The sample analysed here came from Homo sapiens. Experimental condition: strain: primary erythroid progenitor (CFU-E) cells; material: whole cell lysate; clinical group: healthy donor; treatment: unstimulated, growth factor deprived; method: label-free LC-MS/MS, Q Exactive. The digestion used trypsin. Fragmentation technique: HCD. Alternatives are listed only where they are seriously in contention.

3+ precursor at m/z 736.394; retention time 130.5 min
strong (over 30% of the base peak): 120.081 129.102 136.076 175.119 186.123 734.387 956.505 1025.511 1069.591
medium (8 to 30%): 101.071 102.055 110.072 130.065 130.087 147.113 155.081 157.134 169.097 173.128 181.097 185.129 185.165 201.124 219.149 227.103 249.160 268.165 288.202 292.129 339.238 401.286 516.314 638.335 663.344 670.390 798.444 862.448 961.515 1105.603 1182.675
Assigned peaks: 175.119 -> y1 +R, 288.202 -> y2 +I, 401.286 -> y3 +I, 516.314 -> y4 +D, 663.344 -> y5 +M(ox), 734.387 -> y6 +A, 862.448 -> y7 +Q, 1025.511 -> y8 +Y, 956.505 -> b9, 1069.591 -> b10 +I, 1182.675 -> b11 +L, 670.390 -> y6-CH4SO, 798.444 -> y7-CH4SO, 961.515 -> y8-CH4SO, 101.071 -> immonium Q, 102.055 -> immonium E, 136.076 -> immonium Y
Top hit: KVLGVDQSEILYQAM(ox)DIIR
Conf.: 0.99
Modifications: oxidation on M15
Formula: C97H163N25O31S
Theoretical neutral mass: 2206.1668 Da
Bond coverage: 10 of 18
From protein: Protein arginine N-methyltransferase 3 (PRMT3, O60678)
Position in protein: 280-298
Order taken from the database: K1-E9